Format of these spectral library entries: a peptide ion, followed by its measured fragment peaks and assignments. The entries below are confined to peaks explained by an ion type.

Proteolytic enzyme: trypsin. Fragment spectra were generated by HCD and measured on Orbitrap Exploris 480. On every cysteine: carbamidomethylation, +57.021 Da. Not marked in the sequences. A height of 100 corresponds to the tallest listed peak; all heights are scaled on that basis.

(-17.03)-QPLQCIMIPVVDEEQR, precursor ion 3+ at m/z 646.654
101.070	10	imm. Q
102.054	25	imm. E
104.052	21	imm. M
175.118	11	y1
405.161	11	internal-CIM
450.232	26	b4
486.240	62	y8++
561.256	22	y4
610.259	35	b5
676.282	40	y5
723.346	53	b6
775.353	85	y6
854.372	19	b7
874.419	25	y7
971.475	100	y8
Confidence in the match: 99%